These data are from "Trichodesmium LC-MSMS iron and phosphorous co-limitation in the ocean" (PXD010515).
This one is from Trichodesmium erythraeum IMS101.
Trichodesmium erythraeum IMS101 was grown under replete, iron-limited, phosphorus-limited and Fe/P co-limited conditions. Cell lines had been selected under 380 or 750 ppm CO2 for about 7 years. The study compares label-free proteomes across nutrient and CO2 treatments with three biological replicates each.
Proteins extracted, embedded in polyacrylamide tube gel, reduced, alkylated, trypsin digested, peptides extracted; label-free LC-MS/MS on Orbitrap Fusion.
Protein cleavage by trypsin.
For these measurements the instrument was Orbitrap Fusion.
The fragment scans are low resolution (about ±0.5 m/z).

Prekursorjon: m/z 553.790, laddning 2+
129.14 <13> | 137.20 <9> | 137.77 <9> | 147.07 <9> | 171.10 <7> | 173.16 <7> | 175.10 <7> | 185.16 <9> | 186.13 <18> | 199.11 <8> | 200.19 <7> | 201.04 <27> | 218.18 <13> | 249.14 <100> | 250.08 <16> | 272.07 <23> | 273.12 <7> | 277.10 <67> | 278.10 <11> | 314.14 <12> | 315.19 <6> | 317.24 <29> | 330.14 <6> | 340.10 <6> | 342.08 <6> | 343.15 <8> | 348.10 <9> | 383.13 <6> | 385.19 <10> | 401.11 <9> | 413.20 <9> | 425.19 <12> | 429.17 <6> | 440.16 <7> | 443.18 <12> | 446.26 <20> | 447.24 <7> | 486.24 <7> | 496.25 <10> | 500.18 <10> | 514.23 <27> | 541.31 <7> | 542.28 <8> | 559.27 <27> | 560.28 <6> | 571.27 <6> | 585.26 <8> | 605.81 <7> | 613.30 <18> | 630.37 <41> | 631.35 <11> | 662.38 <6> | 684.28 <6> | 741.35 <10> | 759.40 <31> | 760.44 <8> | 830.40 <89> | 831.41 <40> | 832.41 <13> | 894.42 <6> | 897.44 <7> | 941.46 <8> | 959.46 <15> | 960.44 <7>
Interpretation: FEAEALEVAK, probability 99%
Modified residues: none | Theoretical neutral mass: 1105.5655 Da | Protein match: Valine--tRNA ligase (valS, Q10YZ0) | Location: 442-451 | Organism: Trichodesmium erythraeum | Residues the ladder does not order: none
Identified fragments:
129.14 <13> (y1-H2O) | 137.20 <9> (n/a) | 137.77 <9> (n/a) | 147.07 <9> (y1) | 171.10 <7> (n/a) | 173.16 <7> (n/a) | 175.10 <7> (n/a) | 185.16 <9> (n/a) | 186.13 <18> (n/a) | 199.11 <8> (n/a) | 200.19 <7> (n/a) | 201.04 <27> (y2-NH3) | 218.18 <13> (y2) | 249.14 <100> (a2) | 250.08 <16> (n/a) | 272.07 <23> (n/a) | 273.12 <7> (n/a) | 277.10 <67> (b2) | 278.10 <11> (n/a) | 314.14 <12> (n/a) | 315.19 <6> (n/a) | 317.24 <29> (y3) | 330.14 <6> (b3-H2O) | 340.10 <6> (n/a) | 342.08 <6> (n/a) | 343.15 <8> (n/a) | 348.10 <9> (b3) | 383.13 <6> (n/a) | 385.19 <10> (n/a) | 401.11 <9> (n/a) | 413.20 <9> (n/a) | 425.19 <12> (n/a) | 429.17 <6> (y4-NH3) | 440.16 <7> (n/a) | 443.18 <12> (n/a) | 446.26 <20> (y4) | 447.24 <7> (y4 iso1) | 486.24 <7> (n/a) | 496.25 <10> (n/a) | 500.18 <10> (n/a) | 514.23 <27> (n/a) | 541.31 <7> (y5-H2O) | 542.28 <8> (y5-NH3) | 559.27 <27> (y5) | 560.28 <6> (y5 iso1) | 571.27 <6> (n/a) | 585.26 <8> (n/a) | 605.81 <7> (n/a) | 613.30 <18> (y6-NH3) | 630.37 <41> (y6) | 631.35 <11> (y6 iso1) | 662.38 <6> (n/a) | 684.28 <6> (n/a) | 741.35 <10> (y7-H2O) | 759.40 <31> (y7) | 760.44 <8> (y7 iso1) | 830.40 <89> (y8) | 831.41 <40> (y8 iso1) | 832.41 <13> (n/a) | 894.42 <6> (n/a) | 897.44 <7> (n/a) | 941.46 <8> (y9-H2O) | 959.46 <15> (y9) | 960.44 <7> (b9)